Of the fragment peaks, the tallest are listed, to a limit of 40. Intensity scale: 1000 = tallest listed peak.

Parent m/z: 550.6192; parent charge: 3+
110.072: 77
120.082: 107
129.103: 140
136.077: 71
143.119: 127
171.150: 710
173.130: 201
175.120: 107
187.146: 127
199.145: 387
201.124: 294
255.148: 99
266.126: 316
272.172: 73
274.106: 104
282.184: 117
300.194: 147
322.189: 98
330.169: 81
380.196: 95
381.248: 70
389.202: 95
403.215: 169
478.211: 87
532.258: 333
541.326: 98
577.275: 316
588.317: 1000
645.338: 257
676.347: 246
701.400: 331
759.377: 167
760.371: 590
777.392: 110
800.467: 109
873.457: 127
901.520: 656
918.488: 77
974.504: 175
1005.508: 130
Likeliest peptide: HQPDVVTLDIEMPR (confidence 0.99)
Modified residues: none; Formula: C71H116N20O23S; Calculated monoisotopic mass: 1648.8243 Da; Precursor error: +6.9 ppm; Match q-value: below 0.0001; Neutral mass: 1648.836 Da; Residues the ladder does not order: H1-Q2, P3-D4
Ion assignments:
110.072: 77 [H immonium]
120.082: 107 [unassigned]
129.103: 140 [unassigned]
136.077: 71 [unassigned]
143.119: 127 [unassigned]
171.150: 710 [unassigned]
173.130: 201 [VT-CO internal]
175.120: 107 [y1]
187.146: 127 [unassigned]
199.145: 387 [unassigned]
201.124: 294 [VT internal]
255.148: 99 [y2-NH3]
266.126: 316 [b2]
272.172: 73 [y2]
274.106: 104 [unassigned]
282.184: 117 [unassigned]
300.194: 147 [unassigned]
322.189: 98 [unassigned]
330.169: 81 [TLD internal]
380.196: 95 [b7-H2O++]
381.248: 70 [unassigned]
389.202: 95 [b7++]
403.215: 169 [y3]
478.211: 87 [b4]
532.258: 333 [y4]
541.326: 98 [unassigned]
577.275: 316 [b5]
588.317: 1000 [unassigned]
645.338: 257 [y5]
676.347: 246 [b6]
701.400: 331 [unassigned]
759.377: 167 [b7-H2O]
760.371: 590 [y6]
777.392: 110 [b7]
800.467: 109 [unassigned]
873.457: 127 [y7]
901.520: 656 [unassigned]
918.488: 77 [unassigned]
974.504: 175 [y8]
1005.508: 130 [b9]
Probable second peptide in the scan: VVTVIPGWTK, 2+, precursor 550.33. Ions: b2 199.145, b3 300.194, y5 588.317, y6 701.400, y7 800.467, y8 901.520

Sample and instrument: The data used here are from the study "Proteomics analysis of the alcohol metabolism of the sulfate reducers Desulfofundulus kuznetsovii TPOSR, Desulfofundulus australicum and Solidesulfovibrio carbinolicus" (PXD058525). Sample details: material: cells; genotype: wild type; treatment: electron donor: methanol; dose: 20 mM; medium: sulfate basal medium with cobalt and vitamin B12; time: mid-exponential phase. The digest was prepared with trypsin. Acquisition: HCD on Orbitrap Exploris 480.